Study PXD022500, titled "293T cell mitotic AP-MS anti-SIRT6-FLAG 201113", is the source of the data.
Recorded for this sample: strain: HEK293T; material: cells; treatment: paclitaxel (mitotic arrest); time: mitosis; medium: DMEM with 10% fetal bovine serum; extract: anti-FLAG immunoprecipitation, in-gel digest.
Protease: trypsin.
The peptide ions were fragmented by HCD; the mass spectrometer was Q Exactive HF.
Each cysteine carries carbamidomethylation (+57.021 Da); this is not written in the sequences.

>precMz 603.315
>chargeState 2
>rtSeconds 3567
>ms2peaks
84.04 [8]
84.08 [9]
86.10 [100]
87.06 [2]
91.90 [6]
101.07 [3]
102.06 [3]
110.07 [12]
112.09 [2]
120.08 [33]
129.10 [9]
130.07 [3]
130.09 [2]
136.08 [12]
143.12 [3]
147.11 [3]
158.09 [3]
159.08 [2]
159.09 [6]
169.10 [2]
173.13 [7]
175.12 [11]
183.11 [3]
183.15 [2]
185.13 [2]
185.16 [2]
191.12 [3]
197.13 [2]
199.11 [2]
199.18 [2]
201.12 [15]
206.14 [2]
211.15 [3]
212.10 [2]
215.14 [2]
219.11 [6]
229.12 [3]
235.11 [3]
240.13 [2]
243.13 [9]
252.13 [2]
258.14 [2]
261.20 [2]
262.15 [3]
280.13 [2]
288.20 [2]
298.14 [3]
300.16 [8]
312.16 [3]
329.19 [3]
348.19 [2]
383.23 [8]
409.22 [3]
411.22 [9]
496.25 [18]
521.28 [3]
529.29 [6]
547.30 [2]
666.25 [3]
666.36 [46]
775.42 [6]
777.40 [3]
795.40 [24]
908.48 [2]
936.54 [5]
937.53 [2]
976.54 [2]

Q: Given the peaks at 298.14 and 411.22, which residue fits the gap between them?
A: A gap of 113.08 fits leucine or isoleucine (L/I), residue mass 113.08.

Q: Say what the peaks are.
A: y1 (175.12) | y2 (262.15) | y3 (409.22) | y4 (496.25) | y6 (666.36) | y7 (795.40) | y8 (908.48) | b3 (298.14) | b4 (411.22) | y1-NH3 (158.09) | b3-H2O (280.13) | a1 (84.04) | a4 (383.23) | internal LS-CO (173.13) | internal LS-H2O (183.11) | internal LS (201.12) | internal LE-CO (215.14) | internal SF (235.11) | internal GLS-H2O (240.13) | internal LE (243.13) | internal GLS (258.14) | internal LEG (300.16) | internal LSF (348.19) | Imm-L/I (86.10) | Imm-Q (101.07) | Imm-E (102.06) | Imm-R-NH3 (112.09) | Imm-F (120.08)

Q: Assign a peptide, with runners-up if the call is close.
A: (-17.03)-QSVLEGLSFSR
Confidence in the match: secure, 99%